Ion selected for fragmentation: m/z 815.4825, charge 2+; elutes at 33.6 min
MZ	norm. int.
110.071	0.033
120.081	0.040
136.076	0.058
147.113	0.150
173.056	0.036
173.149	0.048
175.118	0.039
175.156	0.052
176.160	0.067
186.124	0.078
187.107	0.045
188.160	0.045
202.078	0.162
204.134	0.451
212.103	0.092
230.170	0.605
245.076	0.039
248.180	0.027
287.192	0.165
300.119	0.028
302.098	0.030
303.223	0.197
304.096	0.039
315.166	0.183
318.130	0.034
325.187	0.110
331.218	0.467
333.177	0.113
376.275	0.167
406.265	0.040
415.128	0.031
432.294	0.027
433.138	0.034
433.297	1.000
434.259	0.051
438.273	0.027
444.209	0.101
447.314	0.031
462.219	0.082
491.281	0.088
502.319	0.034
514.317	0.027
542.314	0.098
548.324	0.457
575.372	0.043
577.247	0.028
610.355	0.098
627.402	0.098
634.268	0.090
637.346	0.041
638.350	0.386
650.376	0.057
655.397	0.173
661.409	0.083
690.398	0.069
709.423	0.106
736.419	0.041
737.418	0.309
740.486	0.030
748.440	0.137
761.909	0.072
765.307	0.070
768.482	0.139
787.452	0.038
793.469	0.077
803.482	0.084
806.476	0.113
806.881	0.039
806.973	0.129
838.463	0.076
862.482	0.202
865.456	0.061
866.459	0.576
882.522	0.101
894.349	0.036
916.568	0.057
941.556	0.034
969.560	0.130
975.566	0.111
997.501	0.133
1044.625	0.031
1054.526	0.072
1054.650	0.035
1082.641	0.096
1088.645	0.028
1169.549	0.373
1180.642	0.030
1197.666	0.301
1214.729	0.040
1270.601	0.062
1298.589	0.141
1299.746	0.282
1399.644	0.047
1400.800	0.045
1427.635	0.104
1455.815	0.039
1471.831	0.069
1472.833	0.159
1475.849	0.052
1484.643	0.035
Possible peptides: {"(tmt)-TPNLLNSIN(deam)GK(tmt)": "secure"}
Modifications: a TMT 6/10/11-plex tag on the N-terminus, deamidation on N9 and a TMT 6/10/11-plex tag on K11
Molecular formula: C66[13C]8H126N16[15N]2O22
Theoretical neutral mass: 1628.9503 Da
Precursor error: +0.1 ppm
Matched intensity: 48%
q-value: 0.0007
Measured neutral mass: 1628.950 Da
Order taken from the database: P2-N3
Fragment annotation:
- y2, 433.30
- tag ion, 230.17
- b1, 331.22
- y3, 548.32
- b9, 1197.67
- y10, 1299.75
- y6, 862.48
- a1, 303.22
- LNS internal, 315.17
- b4, 655.40
- y1, 376.28
- b5, 768.48
- y5, 748.44
- b7, 969.56
- precursor-NH3++, 806.97
- precursor-H2O++, 806.48
- y7, 975.57
- PNL internal, 325.19
- b6, 882.52
- a4, 627.40
- b3, 542.31
- b8, 1082.64
- y4, 661.41
- y10++, 650.38
- a8, 1054.65
- a7, 941.56
- a5, 740.49
- b9-NH3, 1180.64
- y8, 1088.65
- PNLL internal, 438.27
- a3, 514.32

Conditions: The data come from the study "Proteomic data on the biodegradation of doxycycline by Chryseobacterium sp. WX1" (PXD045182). Source species: Chryseobacterium sp. P567. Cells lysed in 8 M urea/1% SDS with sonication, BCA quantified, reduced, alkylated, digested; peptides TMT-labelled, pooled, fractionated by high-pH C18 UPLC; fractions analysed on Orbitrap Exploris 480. Experimental condition: strain: WX1; material: cells; time: 24 h; medium: doxycycline degradation medium. The proteins were cleaved with trypsin. Fragmentation was carried out by HCD, with Orbitrap Exploris 480 as the instrument.